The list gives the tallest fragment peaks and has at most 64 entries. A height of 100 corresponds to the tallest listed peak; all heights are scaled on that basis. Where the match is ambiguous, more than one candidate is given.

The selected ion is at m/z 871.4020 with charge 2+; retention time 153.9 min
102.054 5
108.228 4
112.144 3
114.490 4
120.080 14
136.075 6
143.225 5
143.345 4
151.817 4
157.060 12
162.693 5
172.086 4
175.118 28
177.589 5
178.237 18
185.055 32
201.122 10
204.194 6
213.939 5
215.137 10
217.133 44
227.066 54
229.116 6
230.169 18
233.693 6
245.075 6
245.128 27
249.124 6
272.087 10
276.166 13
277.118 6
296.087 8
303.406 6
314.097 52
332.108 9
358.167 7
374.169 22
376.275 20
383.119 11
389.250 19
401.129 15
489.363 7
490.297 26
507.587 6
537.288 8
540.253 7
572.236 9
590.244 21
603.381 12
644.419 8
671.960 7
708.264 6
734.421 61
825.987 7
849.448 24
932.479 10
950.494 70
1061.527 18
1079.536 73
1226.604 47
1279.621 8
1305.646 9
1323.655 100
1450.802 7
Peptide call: [+42.0106]-SDSSPFETDMLTLTR (prob. 99%)
Elemental formula: C73H116N18O29S; Bond coverage: 13 of 14; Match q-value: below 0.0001; Protein: Fructose-1,6-bisphosphatase isozyme 2 (FBP2, A0ABI7WG32); Position in protein: 2-16; Taxon: Felis catus; Order taken from the database: S1-D2
Labelled peaks:
m/z 175.12: y(1)
m/z 276.17: y(2)
m/z 389.25: y(3)
m/z 490.30: y(4)
m/z 603.38: y(5)
m/z 734.42: y(6)
m/z 849.45: y(7)
m/z 950.49: y(8)
m/z 1079.54: y(9)
m/z 1226.60: y(10)
m/z 1323.66: y(11)
m/z 245.08: b(2)
m/z 332.11: b(3)
m/z 932.48: y(8)-H2O
m/z 1061.53: y(9)-H2O
m/z 1305.65: y(11)-H2O
m/z 227.07: b(2)-H2O
m/z 314.10: b(3)-H2O
m/z 401.13: b(4)-H2O
m/z 102.05: a(1)
m/z 215.14: int. LT
m/z 217.13: int. PF-CO
m/z 245.13: int. PF
m/z 249.12: int. FE-CO
m/z 277.12: int. FE
m/z 374.17: int. PFE
m/z 590.24: int. PFETD
m/z 120.08: Imm-F

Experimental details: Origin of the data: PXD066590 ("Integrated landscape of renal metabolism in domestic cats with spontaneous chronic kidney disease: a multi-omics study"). The analysed material came from Felis catus. Recorded for this sample: material: kidney cortex. The digestion used trypsin. The measurements were made on Orbitrap Fusion Lumos.